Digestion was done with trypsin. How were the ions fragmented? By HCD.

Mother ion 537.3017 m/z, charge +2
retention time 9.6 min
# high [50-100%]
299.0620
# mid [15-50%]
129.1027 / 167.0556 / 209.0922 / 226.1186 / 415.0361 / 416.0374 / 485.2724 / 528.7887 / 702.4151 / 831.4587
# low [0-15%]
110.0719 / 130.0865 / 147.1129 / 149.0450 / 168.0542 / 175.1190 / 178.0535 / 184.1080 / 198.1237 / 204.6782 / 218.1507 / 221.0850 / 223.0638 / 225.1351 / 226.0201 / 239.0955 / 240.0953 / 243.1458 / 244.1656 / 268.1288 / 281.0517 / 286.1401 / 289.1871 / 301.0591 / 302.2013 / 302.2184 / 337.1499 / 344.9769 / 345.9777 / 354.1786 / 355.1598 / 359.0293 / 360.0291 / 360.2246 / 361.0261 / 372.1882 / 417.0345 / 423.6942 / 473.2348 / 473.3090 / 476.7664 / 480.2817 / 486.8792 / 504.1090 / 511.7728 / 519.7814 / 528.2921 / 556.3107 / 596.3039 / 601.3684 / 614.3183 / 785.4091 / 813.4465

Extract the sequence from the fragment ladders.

Taking the precursor at m/z 537.3017 with its charge of 2+, we get a neutral mass of 1072.589 Da.

Starting from water plus a proton (19.018), the y series reads from the C-terminus:
y1 147.1129: +128.0951 = K
y2 218.1507: +71.0378 = A
y3 289.1871: +71.0364 = A
y4 360.2246: +71.0375 = A
y5 473.3090: +113.0844 = L/I
y(n) 601.3684: +128.0594 = a gap, perhaps Q, or A + G
y(n) 702.4151: +101.0467 = T
y(n) 831.4587: +129.0436 = E
Gap between the last y ion and the whole peptide (MH+): 242.14 = a gap, perhaps E + L/I, or K + N

Start at 1.007 (a proton) and follow the b series from the N-terminus:
b2 243.1458: +242.1385 = a gap, perhaps E + L/I, or K + N
b3 372.1882: +129.0424 = E
b4 473.2348: +101.0466 = T
b(n) 785.4091: +312.1743 = an unresolved gap
The gap from the last b ion to the whole peptide (MH+, less water) is 270.18, which corresponds to an unresolved gap

What the steps support is {242.1385}ET{128.0594}LAAAK; they leave the rest open. Each L may be isoleucine.

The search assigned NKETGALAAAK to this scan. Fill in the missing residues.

- NK: calculated 242.138, observed 242.1385
- GA: calculated 128.059, observed 128.0594
Calculated mass 1072.588 Da; observed 1072.589 Da.

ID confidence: 99%
Assigned peaks:
147.1129,y1
218.1507,y2
289.1871,y3
360.2246,y4
473.3090,y5
601.3684,y7
702.4151,y8
831.4587,y9
480.2817,y10²⁺
243.1458,b2
372.1882,b3
473.2348,b4
785.4091,b8
129.1027,y1-H2O
130.0865,y1-NH3
813.4465,y9-H2O
225.1351,b2-H2O
226.1186,b2-NH3
354.1786,b3-H2O
355.1598,b3-NH3
528.2921,p-H2O²⁺
528.7887,p-NH3²⁺